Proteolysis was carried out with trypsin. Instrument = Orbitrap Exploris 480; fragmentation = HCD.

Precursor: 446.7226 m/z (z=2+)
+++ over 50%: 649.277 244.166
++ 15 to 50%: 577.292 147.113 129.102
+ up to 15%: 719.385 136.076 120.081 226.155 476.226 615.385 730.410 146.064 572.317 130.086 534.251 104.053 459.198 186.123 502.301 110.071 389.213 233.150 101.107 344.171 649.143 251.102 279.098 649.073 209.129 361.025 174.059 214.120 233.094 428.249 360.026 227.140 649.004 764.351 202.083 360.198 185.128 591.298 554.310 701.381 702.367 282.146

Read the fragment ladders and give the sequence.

Precursor (2+) at m/z 446.7226: neutral mass 891.431 Da.

y ions: C-terminus first, starting mass water plus a proton (19.018):
y1 147.113: +128.095 = K
y2 244.166: +97.053 = P
y ion 572.317: +328.151 = a gap that this step does not resolve
y ion 719.385: +147.068 = F
MH+ exceeds the last y ion by 173.05, corresponding to M with the terminal +42.01

Reading the b ions from the N-terminus, with a proton (1.007) as the start:
b1 174.059: +173.052 = M with the terminal +42.01
b ion 534.251: +360.192 = a gap that this step does not resolve
b ion 649.277: +115.026 = D
Delta mass, final b ion to full peptide (MH+ minus water): 225.15 = maybe K + P; order not shown

From b 534.251, y 572.317 and the neutral mass: 213.12 = maybe G + R, or N + V; order not shown

Putting the steps together: [Acetyl]-MF<gap 213.12>DPK. This is not a full sequence.

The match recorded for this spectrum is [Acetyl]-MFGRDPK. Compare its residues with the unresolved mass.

The gap of 213.12 is GR, calculated 213.123.
Whole peptide: calculated 891.427 Da, measured 891.431.

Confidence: 99%
Labelled peaks:
649.277	b5
244.166	y2
147.113	y1
129.102	y1-H2O
719.385	y6
120.081	immonium F
226.155	y2-H2O
476.226	internal-FGRD
146.064	a1
572.317	y5
130.086	y1-NH3
534.251	b4
104.053	immonium M
101.107	immonium K
174.059	b1
227.140	y2-NH3
360.198	y6^2+
554.310	y5-H2O
701.381	y6-H2O